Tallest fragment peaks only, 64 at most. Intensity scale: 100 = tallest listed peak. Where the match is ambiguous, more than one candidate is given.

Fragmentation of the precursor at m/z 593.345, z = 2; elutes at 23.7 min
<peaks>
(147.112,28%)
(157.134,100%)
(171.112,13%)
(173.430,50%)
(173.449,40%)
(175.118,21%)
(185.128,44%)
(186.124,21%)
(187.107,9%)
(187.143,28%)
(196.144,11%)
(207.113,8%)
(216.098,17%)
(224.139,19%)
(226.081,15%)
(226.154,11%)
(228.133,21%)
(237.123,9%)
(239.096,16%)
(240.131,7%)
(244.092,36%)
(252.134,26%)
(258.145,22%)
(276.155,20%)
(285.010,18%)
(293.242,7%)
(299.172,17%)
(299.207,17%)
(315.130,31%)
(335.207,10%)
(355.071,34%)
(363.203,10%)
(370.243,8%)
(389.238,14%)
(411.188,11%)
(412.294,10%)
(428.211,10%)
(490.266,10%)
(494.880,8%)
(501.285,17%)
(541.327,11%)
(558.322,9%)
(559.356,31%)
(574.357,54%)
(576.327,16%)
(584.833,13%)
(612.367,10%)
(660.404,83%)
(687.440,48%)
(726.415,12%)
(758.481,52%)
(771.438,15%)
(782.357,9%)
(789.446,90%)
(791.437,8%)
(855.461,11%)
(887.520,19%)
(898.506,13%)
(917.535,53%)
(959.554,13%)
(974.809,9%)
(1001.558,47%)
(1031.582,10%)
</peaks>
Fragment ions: 147.112 -> y1, 276.155 -> y2, 389.238 -> y3, 574.357 -> y5, 687.440 -> y6, 758.481 -> y7, 887.520 -> y8, 1001.558 -> y9, 501.285 -> y9++, 185.128 -> b2, 299.172 -> b3, 428.211 -> b4, 258.145 -> y2-H2O, 411.188 -> b4-NH3, 157.134 -> a2, 584.833 -> precursor-NH3++, 299.207 -> internal LGK, 315.130 -> internal NEA, 370.243 -> internal ALGK, 412.294 -> internal LGKI
Putative peptide: ALNEALGKIEK
Assignment confidence: firm, 99%
Mods: none
Calculated mass: 1184.6765 Da
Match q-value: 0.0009
Protein: Protein RecA (recA, Q18BJ4)
Location: 10-20
Stretches of unproven order: A1-L2, G7-K8

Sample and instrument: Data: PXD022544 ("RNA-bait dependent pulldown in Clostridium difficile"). Biological source: Clostridioides difficile 630. The sample: strain: 630; material: cell lysate; extract: RNA-bait pull-down eluate (streptavidin beads). Digestion protease: trypsin. MS/MS on Orbitrap Fusion, fragmentation by HCD.